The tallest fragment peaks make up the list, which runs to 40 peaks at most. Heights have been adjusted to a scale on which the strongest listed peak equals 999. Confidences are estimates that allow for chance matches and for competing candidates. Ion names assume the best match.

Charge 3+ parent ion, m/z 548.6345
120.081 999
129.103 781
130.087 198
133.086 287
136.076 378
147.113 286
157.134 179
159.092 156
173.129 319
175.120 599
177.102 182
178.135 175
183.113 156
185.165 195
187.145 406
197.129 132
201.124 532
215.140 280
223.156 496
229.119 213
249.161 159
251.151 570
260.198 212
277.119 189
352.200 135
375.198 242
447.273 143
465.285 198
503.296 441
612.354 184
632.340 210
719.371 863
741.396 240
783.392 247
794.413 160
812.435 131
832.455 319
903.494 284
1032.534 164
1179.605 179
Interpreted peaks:
120.081 imm(F)
173.129 internal-LS-CO
175.120 y1
183.113 internal-LS-H2O
187.145 internal-LT-CO
197.129 internal-LT-H2O
201.124 internal-LS
215.140 internal-LT
223.156 a2
251.151 b2
277.119 internal-FE
352.200 b3
375.198 y3
447.273 b4-H2O
465.285 b4
503.296 y4
612.354 b5
632.340 y5
719.371 y6
741.396 b6
812.435 b7
832.455 y7
903.494 y8
1032.534 y9
1179.605 y10
Call: HLTIFEALSEKAER, probability 0.99
Formula: C73H118N20O23; Precursor error: +8.4 ppm; Share of listed intensity explained: 69%; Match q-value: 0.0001; Protein's organism: Cavia porcellus

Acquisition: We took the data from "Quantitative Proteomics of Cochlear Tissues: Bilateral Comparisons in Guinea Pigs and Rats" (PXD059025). Organisms in this study: Rattus norvegicus and Cavia porcellus. For digestion, trypsin was used. MS2 spectra: HCD, acquired on Q Exactive.